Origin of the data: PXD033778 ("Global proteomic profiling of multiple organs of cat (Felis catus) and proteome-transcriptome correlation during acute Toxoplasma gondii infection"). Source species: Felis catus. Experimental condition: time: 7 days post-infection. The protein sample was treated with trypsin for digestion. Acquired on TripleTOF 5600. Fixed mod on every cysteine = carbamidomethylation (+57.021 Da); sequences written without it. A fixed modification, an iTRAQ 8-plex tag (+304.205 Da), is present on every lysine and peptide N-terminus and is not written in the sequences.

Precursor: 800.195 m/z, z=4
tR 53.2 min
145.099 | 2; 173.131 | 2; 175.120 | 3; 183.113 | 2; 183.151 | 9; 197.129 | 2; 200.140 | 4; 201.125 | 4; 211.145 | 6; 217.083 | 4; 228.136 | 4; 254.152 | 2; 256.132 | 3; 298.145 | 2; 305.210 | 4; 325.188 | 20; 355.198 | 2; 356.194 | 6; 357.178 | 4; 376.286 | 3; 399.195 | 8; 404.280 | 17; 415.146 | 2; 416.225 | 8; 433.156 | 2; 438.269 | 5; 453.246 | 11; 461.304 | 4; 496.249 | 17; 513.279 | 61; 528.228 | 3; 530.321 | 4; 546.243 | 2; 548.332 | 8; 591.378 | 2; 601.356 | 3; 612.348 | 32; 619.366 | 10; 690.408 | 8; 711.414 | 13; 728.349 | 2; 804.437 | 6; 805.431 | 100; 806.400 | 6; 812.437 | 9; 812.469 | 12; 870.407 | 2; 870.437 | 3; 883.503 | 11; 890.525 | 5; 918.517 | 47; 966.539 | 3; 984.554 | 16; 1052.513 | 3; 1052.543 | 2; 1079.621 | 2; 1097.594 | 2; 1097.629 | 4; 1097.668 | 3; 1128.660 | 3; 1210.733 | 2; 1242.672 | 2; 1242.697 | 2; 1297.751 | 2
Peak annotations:
175.12,y1
416.23,y4
513.28,y5
612.35,y6
711.41,y7
812.47,y8
883.50,y9
984.55,y10
1097.63,y11
1210.73,y12
1297.75,y13
404.28,b1
461.30,b2
548.33,b3
619.37,b4
690.41,b5
805.43,b6
918.52,b7
1128.66,b9
1242.70,b10
399.20,y4-NH3
496.25,y5-NH3
966.54,y10-H2O
1079.62,y11-H2O
530.32,b3-H2O
601.36,b4-H2O
376.29,a1
591.38,a4
890.53,a7
173.13,int IS-CO
183.11,int IS-H2O
183.15,int IP-CO
197.13,int VP
200.14,int IN-CO
201.13,int IS
211.15,int IP
217.08,int SE
228.14,int IN
325.19,int PIN
433.16,int SETD
438.27,int IPIN
Matches:
  VGSAADIPINISETDLSLLTATVVPPSGR [0.99]
Modified residues: only the fixed ones | Formula: C133[13C]7H237N36[15N]O47 | Calculated monoisotopic mass: 3196.7498 Da | Matched intensity: 85% | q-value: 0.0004 | Protein's organism: Felis catus | Observed mass: 3196.751 Da | Order not fixed by the main ion series: P8-I9, I11-L16, P26-G28